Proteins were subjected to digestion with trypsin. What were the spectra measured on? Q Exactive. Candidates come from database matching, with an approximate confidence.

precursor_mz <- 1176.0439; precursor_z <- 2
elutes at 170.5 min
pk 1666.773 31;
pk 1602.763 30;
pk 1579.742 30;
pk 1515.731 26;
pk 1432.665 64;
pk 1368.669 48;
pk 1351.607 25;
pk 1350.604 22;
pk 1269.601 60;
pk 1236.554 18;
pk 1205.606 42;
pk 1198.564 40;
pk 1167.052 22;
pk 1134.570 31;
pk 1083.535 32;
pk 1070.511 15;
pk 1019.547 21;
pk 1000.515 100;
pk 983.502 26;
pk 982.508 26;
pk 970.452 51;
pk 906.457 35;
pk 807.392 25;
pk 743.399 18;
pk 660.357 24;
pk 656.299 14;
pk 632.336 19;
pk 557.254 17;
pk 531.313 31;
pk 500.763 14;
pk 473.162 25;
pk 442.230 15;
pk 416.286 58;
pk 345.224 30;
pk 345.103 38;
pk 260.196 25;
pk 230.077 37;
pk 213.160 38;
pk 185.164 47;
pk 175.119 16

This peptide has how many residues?
20 residues.

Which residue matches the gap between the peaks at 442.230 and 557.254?
The spacing of 115.024 matches aspartate (D), whose residue mass is 115.027.

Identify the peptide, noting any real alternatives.
IVNDDQSFYADIYM(+15.99)EDGVIK (confidence 0.99)

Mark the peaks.
ion	m/z
y12	1432.665
y11	1269.601
y4	416.286
y8	970.452
y12-CH4SO	1368.669
a2	185.164
y11-CH4SO	1205.606
y10	1198.564
internal NDD	345.103
b2	213.160
internal ND	230.077
y8-CH4SO	906.457
y9	1083.535
y14	1666.773
y10-CH4SO	1134.570
y5	531.313
y13	1579.742
y14-CH4SO	1602.763
y13-CH4SO	1515.731
y2	260.196
internal NDDQ	473.162
y7	807.392
y6	660.357
b5	557.254
b4	442.230
Looks chimeric with: NPPGFAFVEFEDPRDATDAVR (2+), giving y1 175.119, y3 345.224, y6 632.336, y9 1000.515, b12 1350.604